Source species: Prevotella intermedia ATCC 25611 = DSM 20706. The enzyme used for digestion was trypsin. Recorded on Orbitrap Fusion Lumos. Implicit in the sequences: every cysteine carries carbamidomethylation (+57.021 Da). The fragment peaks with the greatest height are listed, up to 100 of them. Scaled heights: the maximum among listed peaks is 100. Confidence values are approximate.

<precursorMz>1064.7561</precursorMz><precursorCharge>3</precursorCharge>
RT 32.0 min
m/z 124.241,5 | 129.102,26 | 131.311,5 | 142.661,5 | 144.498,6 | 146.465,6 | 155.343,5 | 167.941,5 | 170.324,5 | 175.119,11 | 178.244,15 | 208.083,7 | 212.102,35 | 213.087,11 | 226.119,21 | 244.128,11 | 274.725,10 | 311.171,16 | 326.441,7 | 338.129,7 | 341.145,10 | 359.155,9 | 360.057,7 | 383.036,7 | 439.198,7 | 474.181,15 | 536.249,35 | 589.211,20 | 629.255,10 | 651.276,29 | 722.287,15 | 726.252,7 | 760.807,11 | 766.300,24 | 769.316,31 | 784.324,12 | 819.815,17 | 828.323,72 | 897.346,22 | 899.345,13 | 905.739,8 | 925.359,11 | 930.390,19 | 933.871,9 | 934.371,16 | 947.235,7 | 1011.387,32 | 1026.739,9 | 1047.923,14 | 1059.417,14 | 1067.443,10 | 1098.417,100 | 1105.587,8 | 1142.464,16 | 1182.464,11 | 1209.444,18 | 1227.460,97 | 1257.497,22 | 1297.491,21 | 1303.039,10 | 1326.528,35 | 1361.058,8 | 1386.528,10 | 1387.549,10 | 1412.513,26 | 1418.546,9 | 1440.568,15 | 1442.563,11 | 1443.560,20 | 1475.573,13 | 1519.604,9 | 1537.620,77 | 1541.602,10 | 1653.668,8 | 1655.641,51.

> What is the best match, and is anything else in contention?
{"DKDDDNARPDDEGPDPNVESNMDDTMER": "near certain, 99%"}

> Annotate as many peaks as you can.
1098.417 y(9), 1227.460 y(10), 1537.620 y(13), 828.323 b(15)(2+), 1655.641 b(15), 1326.528 y(11), 212.102 internal PN, 536.249 y(4), 1011.387 y(8), 769.316 y(13)(2+), 651.276 y(5), 766.300 y(6), 1257.497 b(11), 897.346 y(7), 226.119 b(2)-H2O, 1443.560 b(13), 589.211 b(5), 930.390 b(8), 1209.444 y(10)-H2O, 819.815 b(15)-NH3(2+), 311.171 internal PNV, 934.371 b(17)(2+)+i, 1142.464 b(10), 722.287 b(13)(2+), 474.181 b(4), 1440.568 y(12), 1047.923 b(19)(2+), 213.087 internal PD, 760.807 y(13)-NH3(2+), 925.359 b(17)-NH3(2+), 175.119 y(1), 244.128 b(2), 341.145 b(3)-H2O, 1386.528 b(12), 629.255 b(11)(2+), 933.871 b(17)(2+), 359.155 b(3), 1519.604 y(13)-H2O

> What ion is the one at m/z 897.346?
Assignment for m/z 897.346: y(7), i.e. the last 7 residues (MDDTMER), charge 1+.

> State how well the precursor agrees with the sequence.
Theory gives m/z 1064.7582; the error is then -2.0 ppm.

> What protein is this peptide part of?
Kinase (CTM50_11240, A0A2D3NFS9), residues 773 to 800 (other genes whose proteins hold it: 12).